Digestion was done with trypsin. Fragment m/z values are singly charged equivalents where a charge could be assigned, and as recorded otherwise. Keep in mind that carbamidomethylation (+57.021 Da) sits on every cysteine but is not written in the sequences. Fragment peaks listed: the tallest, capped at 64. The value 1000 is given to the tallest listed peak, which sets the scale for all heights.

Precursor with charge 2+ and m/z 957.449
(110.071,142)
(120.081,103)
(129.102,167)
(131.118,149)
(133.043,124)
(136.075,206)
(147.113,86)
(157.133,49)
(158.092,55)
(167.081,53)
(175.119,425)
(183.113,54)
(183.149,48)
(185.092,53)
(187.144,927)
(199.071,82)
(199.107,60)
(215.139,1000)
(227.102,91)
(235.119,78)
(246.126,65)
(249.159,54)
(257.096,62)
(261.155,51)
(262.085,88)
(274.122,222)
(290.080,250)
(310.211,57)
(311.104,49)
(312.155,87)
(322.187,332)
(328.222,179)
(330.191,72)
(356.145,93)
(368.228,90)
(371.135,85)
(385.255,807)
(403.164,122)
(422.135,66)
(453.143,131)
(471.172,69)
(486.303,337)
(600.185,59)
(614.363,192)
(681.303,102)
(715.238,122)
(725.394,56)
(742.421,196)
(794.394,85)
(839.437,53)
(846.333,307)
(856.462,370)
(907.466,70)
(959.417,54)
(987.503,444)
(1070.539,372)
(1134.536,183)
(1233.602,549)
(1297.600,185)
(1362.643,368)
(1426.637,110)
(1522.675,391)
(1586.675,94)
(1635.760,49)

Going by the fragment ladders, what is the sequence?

For the precursor at m/z 957.449 in charge state 2+, the neutral mass is 1912.883 Da.

Starting from water plus a proton (19.018), the y series reads from the C-terminus:
y1 175.119: +156.101 = R
y3 385.255: +210.136 = a gap that fits L/I + P (order open)
y4 486.303: +101.048 = T
y5 614.363: +128.060 = Q
y6 742.421: +128.058 = Q
y7 856.462: +114.041 = N
y8 987.503: +131.041 = M
y9 1134.536: +147.033 = M(+15.99)
y10 1297.600: +163.064 = Y
y11 1426.637: +129.037 = E
y12 1586.675: +160.038 = C(+57.02)
What remains between the final y ion and the whole peptide (MH+)? 327.22 = a stretch of undetermined residues

b series, read from the N-terminus, beginning at a proton (1.007):
b2 215.139: +214.132 = a gap that fits L/I + T (order open)
b3 328.222: +113.083 = L/I

That gives [gap 214.132]LCEYM(ox)MNQQT[gap 210.136]R; these steps do not settle the rest. Each L may be isoleucine.

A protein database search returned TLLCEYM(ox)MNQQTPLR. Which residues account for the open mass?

214.132 = TL (calculated 214.132)
210.136 = PL (calculated 210.137)
Calculated mass 1912.885 Da; observed 1912.883 Da.

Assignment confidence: very strong
Labelled peaks: 133.043 [imm C(cam)] | 136.075 [imm Y] | 158.092 [y1-NH3] | 175.119 [y1] | 187.144 [a2] | 199.107 [int. TP] | 215.139 [b2] | 246.126 [int. LC-CO] | 262.085 [int. CE-CO] | 274.122 [int. LC] | 290.080 [int. CE] | 310.211 [b3-H2O] | 311.104 [int. YM(ox)] | 328.222 [b3] | 368.228 [y3-NH3] | 385.255 [y3] | 403.164 [int. LCE] | 453.143 [int. CEY] | 486.303 [y4] | 614.363 [y5] | 725.394 [y6-NH3] | 742.421 [y6] | 839.437 [y7-NH3] | 856.462 [y7] | 987.503 [y8] | 1070.539 [y9-CH4SO] | 1134.536 [y9] | 1233.602 [y10-CH4SO] | 1297.600 [y10] | 1362.643 [y11-CH4SO] | 1426.637 [y11] | 1522.675 [y12-CH4SO] | 1586.675 [y12] | 1635.760 [y13-CH4SO]